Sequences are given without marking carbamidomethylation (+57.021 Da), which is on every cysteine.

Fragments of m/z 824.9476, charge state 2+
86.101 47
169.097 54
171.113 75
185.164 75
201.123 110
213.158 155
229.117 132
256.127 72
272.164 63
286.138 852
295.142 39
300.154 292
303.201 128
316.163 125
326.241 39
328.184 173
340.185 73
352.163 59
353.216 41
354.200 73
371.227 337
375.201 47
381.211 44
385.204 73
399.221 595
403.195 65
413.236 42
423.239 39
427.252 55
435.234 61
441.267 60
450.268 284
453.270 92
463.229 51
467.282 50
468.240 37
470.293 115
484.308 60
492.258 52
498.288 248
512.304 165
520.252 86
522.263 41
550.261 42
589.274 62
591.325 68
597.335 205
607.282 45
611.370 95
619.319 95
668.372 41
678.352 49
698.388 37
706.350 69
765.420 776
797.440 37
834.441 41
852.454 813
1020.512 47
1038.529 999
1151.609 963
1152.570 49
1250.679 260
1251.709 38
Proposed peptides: {"VADLVLWSPAFFGVK": "almost certain, 99%"}
Modifications: none; Theoretical neutral mass: 1647.9025 Da; Error: -13.2 ppm; Share of listed intensity explained: 85%; Bonds covered: 11 of 14; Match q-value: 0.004; Source protein: Urease subunit beta (ureB, P69996); Protein positions: 431-445; Precursor neutral mass: 1647.881 Da; Order taken from the database: V1-A2, G13-K15
Peak identities:
86.101 47 ?
169.097 54 int PA
171.113 75 b2
185.164 75 int LV-CO
201.123 110 int DL-CO
213.158 155 int LV
229.117 132 int DL
256.127 72 int SPA
272.164 63 ?
286.138 852 b3
295.142 39 int FF
300.154 292 int ADL
303.201 128 y3
316.163 125 int PAF
326.241 39 int LVL
328.184 173 int DLV
340.185 73 ?
352.163 59 int FFG
353.216 41 ?
354.200 73 ?
371.227 337 a4
375.201 47 ?
381.211 44 b4-H2O
385.204 73 ?
399.221 595 b4
403.195 65 int SPAF
413.236 42 ?
423.239 39 ?
427.252 55 ?
435.234 61 ?
441.267 60 int DLVL
450.268 284 y4
453.270 92 ?
463.229 51 int PAFF
467.282 50 ?
468.240 37 ?
470.293 115 a5
484.308 60 ?
492.258 52 ?
498.288 248 b5
512.304 165 ?
520.252 86 int PAFFG
522.263 41 ?
550.261 42 ?
589.274 62 ?
591.325 68 ?
597.335 205 y5
607.282 45 ?
611.370 95 b6
619.319 95 int PAFFGV
668.372 41 y6
678.352 49 ?
698.388 37 ?
706.350 69 ?
765.420 776 y7
797.440 37 b7
834.441 41 y8-H2O
852.454 813 y8
1020.512 47 y9-H2O
1038.529 999 y9
1151.609 963 y10
1152.570 49 ?
1250.679 260 y11
1251.709 38 ?

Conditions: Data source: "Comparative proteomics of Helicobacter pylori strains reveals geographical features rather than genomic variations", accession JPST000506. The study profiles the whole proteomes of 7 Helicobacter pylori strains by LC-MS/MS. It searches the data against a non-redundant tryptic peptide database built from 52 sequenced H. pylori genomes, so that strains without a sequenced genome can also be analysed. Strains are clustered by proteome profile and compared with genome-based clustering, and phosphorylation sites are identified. Sample conditions: organism: Helicobacter pylori. Enzyme used for proteolysis: trypsin.